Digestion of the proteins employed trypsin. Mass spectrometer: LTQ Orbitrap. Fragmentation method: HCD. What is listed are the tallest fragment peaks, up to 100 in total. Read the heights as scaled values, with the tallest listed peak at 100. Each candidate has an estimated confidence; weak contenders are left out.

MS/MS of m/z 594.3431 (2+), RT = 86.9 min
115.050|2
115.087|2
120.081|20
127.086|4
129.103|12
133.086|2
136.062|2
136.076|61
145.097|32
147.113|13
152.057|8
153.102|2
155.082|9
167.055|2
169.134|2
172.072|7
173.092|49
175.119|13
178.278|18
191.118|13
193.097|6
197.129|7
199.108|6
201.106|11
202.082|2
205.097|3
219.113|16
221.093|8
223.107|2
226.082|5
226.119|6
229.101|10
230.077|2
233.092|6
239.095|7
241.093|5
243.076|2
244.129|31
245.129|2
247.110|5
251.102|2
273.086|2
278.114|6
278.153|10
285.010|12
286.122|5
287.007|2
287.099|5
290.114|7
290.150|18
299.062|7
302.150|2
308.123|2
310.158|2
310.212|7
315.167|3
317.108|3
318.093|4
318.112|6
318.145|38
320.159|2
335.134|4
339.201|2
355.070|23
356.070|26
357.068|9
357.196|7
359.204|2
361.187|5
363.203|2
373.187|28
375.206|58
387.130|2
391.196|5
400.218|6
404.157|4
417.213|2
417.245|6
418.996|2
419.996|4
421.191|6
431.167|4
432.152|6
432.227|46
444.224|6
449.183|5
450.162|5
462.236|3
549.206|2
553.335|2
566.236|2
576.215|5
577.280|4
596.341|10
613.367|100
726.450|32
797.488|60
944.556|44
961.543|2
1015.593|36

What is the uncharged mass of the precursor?
1186.672 Da, the result of (m/z minus 1.00728) times 2.

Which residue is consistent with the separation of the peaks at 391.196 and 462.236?
Taking the difference yields 71.040, in agreement with alanine (A), residue mass 71.037.

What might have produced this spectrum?
TAAFALPVLER (0.99)

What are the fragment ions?
- 120.081: immonium F
- 145.097: a2
- 155.082: b2-H2O
- 169.134: PV-CO internal
- 173.092: b2
- 175.119: y1
- 191.118: AF-CO internal
- 197.129: PV internal
- 219.113: AF internal
- 226.119: b3-H2O
- 244.129: b3
- 290.150: AAF internal
- 310.212: LPV internal
- 361.187: AAFA internal
- 363.203: a4
- 373.187: b4-H2O
- 391.196: b4
- 400.218: y3-NH3
- 417.245: y3
- 444.224: b5-H2O
- 462.236: b5
- 596.341: y5-NH3
- 613.367: y5
- 726.450: y6
- 797.488: y7
- 944.556: y8
- 1015.593: y9